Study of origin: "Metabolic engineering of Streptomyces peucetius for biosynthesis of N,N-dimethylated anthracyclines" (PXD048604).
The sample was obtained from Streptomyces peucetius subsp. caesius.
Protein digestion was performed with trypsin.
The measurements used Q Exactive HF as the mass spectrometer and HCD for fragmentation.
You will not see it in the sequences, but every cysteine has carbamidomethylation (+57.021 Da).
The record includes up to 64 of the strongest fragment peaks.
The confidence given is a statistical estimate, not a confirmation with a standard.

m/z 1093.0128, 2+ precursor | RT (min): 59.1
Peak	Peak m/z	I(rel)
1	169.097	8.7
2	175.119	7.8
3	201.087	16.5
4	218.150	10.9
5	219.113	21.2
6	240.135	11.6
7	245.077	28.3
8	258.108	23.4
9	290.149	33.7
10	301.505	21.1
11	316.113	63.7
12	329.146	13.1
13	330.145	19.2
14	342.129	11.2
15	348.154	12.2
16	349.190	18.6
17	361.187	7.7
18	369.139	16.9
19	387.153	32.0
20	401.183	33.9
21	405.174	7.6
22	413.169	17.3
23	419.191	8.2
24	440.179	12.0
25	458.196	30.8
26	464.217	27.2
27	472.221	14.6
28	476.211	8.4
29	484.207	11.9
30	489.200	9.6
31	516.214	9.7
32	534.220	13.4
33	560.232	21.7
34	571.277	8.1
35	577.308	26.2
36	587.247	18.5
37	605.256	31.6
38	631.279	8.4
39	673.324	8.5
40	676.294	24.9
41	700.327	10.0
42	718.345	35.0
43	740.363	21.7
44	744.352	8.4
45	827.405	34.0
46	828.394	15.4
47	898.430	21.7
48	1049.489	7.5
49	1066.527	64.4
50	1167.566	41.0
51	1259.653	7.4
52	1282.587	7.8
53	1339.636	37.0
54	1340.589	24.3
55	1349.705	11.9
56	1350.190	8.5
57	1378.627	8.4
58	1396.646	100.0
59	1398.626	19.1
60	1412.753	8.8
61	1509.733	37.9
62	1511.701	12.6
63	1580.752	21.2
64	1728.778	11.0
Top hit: AADEAFALGGDTPAASYLDMAK - almost certain
PTMs: none; Elemental formula: C95H145N23O34S; Monoisotopic mass: 2184.0045 Da; Bonds covered: 17 of 21; Organism: Streptomyces peucetius; Observed mass: 2184.011 Da; Order taken from the database: A1-D3, P13-A14, A21-K22
Annotation: [(218.150, "y2"), (349.190, "y3"), (464.217, "y4"), (577.308, "y5"), (740.363, "y6"), (827.405, "y7"), (898.430, "y8"), (1066.527, "y10"), (1167.566, "y11"), (1282.587, "y12"), (1339.636, "y13"), (1396.646, "y14"), (1509.733, "y15"), (1580.752, "y16"), (258.108, "b3"), (387.153, "b4"), (458.196, "b5"), (605.256, "b6"), (676.294, "b7"), (1049.489, "y10-NH3"), (1378.627, "y14-H2O"), (369.139, "b4-H2O"), (440.179, "b5-H2O"), (587.247, "b6-H2O"), (828.394, "b9-H2O"), (1340.589, "b15-H2O"), (169.097, "internal-PA"), (201.087, "internal-EA"), (219.113, "internal-AF"), (240.135, "internal-PAA"), (245.077, "internal-DE"), (290.149, "internal-AFA"), (316.113, "internal-ADE"), (330.145, "internal-EAF-H2O"), (348.154, "internal-EAF"), (419.191, "internal-EAFA")]